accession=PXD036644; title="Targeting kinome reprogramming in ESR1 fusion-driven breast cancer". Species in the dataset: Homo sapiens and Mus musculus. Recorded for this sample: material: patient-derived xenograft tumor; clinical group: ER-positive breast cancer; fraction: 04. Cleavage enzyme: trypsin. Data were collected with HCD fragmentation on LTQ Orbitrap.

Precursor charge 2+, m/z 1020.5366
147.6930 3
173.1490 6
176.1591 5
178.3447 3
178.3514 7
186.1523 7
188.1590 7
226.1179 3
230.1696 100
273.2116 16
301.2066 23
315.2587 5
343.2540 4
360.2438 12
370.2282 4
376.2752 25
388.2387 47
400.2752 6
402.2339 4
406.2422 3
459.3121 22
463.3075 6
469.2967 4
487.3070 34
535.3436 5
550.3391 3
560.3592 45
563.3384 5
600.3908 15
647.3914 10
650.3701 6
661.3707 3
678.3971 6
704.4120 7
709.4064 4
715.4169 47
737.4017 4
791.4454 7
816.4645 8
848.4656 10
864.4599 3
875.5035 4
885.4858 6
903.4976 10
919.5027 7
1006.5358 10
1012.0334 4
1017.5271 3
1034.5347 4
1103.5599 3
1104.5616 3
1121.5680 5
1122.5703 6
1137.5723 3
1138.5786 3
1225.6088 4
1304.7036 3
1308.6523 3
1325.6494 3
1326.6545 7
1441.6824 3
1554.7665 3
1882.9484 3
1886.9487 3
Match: [TMT6plex]-ASVLDTSMSAGSGSPSK[TMT6plex] (confident)
Theoretical neutral mass: 2039.0611 Da
Explained intensity: 79%
Cleavages seen: 16 of 16
Protein match: LIM and calponin homology domains-containing protein 1 (LIMCH1, Q9UPQ0)
Protein positions: 510-526
Assigned peaks:
- y1, 376.2752
- y2, 463.3075
- y3, 560.3592
- y4, 647.3914
- y5, 704.4120
- y6, 791.4454
- y7, 848.4656
- y8, 919.5027
- y9, 1006.5358
- y10, 1137.5723
- y12, 1325.6494
- b1, 301.2066
- b2, 388.2387
- b3, 487.3070
- b4, 600.3908
- b5, 715.4169
- b6, 816.4645
- b7, 903.4976
- b8, 1034.5347
- b9, 1121.5680
- b2-H2O, 370.2282
- b3-H2O, 469.2967
- b7-H2O, 885.4858
- b9-H2O, 1103.5599
- a1, 273.2116
- a2, 360.2438
- a3, 459.3121
- a7, 875.5035
- whole tag, 230.1696
- b9-H2O M+1, 1104.5616
- b9 M+1, 1122.5703
- y10 M+1, 1138.5786
Probable co-eluting peptide: [TMT6plex]-IGYSSPQTLADQSSK[TMT6plex], 2+, precursor 1020.55. Ions: b2 400.2752, y3 550.3391, b3 563.3384, b4 650.3701, y4 678.3971, b5 737.4017, y6 864.4599